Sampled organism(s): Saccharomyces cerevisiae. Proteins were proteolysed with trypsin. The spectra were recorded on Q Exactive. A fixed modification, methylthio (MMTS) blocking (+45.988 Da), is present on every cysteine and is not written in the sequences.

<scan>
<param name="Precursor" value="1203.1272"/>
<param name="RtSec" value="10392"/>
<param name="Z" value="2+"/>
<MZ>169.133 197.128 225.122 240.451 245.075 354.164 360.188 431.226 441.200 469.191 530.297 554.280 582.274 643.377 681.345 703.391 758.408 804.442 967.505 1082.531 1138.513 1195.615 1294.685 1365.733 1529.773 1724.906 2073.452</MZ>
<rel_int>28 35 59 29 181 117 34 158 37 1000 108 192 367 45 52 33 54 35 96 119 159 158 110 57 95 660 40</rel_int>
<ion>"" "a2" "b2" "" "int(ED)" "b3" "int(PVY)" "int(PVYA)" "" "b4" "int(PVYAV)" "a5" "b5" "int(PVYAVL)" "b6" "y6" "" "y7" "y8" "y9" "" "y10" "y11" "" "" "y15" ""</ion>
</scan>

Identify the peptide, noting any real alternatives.
#1 (pyro)-QIEDLVPVYAVLDYTNSEIIK (0.99)

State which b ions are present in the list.
b2, b3, b4, b5 and b6.

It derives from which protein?
Acetolactate synthase small subunit, mitochondrial (ILV6, P25605), residues 138 to 158.

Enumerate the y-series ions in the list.
y6, y7, y8, y9, y10, y11 and y15.

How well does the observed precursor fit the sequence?
theoretical_mz=1203.1280; error=-0.6 ppm.